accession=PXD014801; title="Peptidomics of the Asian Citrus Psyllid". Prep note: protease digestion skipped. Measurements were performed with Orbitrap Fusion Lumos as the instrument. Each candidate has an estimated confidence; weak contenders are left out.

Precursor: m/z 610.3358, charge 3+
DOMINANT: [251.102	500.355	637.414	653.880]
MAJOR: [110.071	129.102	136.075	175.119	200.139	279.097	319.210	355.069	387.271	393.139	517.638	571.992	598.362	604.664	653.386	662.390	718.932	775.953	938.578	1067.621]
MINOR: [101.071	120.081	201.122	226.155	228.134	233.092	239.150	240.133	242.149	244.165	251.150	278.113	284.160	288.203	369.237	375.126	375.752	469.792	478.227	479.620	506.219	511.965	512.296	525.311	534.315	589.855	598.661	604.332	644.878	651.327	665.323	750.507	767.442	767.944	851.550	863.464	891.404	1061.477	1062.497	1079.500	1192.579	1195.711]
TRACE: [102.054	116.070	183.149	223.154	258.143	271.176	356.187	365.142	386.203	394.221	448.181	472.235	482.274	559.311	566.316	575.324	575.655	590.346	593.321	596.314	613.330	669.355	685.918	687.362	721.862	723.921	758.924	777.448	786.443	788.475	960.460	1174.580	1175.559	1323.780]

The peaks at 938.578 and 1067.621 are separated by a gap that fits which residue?
The difference is 129.043, which corresponds to glutamate (E), residue mass 129.043.

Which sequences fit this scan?
DYNIQKESTLHLVLR
Certainty: 99%

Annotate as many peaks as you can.
101.071	Q immonium
102.054	E immonium
110.071	H immonium
136.075	Y immonium
175.119	y1
200.139	NI-CO internal
223.154	LH-CO internal
228.134	NI internal
240.133	KE-H2O internal
242.149	IQ internal
251.102	a2
251.150	LH internal
258.143	KE internal
271.176	y2-NH3
278.113	YN internal
279.097	b2
288.203	y2
319.210	y5++
365.142	a3
375.126	b3-H2O
375.752	y6++
386.203	QKE internal
387.271	y3
393.139	b3
469.792	y8++
478.227	a4
500.355	y4
506.219	b4
517.638	y13+++
525.311	y9-H2O++
534.315	y9++
571.992	y14+++
598.362	y10++
604.332	precursor-H2O+++
604.664	precursor-NH3+++
637.414	y5
653.386	y11-H2O++
653.880	y11-NH3++
662.390	y11++
665.323	b11++
718.932	y12++
721.862	b12++
767.442	y13-NH3++
767.944	y13-NH3++ iso1
775.953	y13++
851.550	y7
938.578	y8
1061.477	b9-H2O
1067.621	y9
1079.500	b9
1174.580	b10-H2O
1175.559	b10-NH3
1192.579	b10
1195.711	y10
1323.780	y11